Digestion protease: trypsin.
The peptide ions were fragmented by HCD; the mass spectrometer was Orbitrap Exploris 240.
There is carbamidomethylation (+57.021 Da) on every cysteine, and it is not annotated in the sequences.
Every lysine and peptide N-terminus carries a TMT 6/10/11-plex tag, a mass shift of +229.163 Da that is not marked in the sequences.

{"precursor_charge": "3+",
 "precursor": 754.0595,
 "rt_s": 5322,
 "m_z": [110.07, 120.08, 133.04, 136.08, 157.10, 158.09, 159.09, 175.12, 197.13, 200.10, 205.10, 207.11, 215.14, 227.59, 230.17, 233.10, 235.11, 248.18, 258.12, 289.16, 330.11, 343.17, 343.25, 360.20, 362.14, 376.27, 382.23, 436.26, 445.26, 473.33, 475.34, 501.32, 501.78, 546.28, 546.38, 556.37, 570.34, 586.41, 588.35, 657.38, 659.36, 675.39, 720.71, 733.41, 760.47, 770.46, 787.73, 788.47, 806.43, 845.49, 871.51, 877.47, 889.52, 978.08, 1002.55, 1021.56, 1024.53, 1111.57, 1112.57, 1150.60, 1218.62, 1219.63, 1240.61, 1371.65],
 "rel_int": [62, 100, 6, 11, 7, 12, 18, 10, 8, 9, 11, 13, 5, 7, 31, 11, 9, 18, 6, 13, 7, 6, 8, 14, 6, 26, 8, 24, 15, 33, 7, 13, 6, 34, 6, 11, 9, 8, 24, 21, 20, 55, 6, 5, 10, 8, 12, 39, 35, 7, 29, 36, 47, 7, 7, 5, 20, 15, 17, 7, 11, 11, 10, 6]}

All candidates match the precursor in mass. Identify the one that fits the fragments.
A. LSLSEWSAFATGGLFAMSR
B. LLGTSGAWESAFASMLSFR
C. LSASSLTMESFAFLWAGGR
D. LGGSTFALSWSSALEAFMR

C fits best. Matched b and y fragment ions: 2 for A, 2 for B, 17 for C and 2 for D.

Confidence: high
Matched peaks: 120.08 = imm. F, 675.39 = b5, 889.52 = b7, 788.47 = b6, 877.47 = y8, 806.43 = y7, 546.28 = y5, 473.33 = a3, 230.17 = whole tag, 871.51 = b7-H2O, 588.35 = b4, 657.38 = b5-H2O, 1024.53 = y9, 659.36 = y6, 159.09 = imm. W, 1112.57 = y10 13C, 1111.57 = y10, 360.20 = y4, 207.11 = int. SF-CO, 289.16 = y3, 501.32 = b3, 158.09 = y1-NH3, 1219.63 = b10-H2O 13C, 233.10 = int. TM, 1218.62 = b10-H2O, 205.10 = int. TM-CO, 1240.61 = y11, 175.12 = y1, 760.47 = a6, 235.11 = int. SF, 570.34 = b4-H2O, 197.13 = int. LT-H2O, 770.46 = b6-H2O, 343.25 = b1, 1002.55 = b8-H2O, 258.12 = int. WA, 1371.65 = y12, 343.17 = y4-NH3, 362.14 = int. TME, 215.14 = int. LT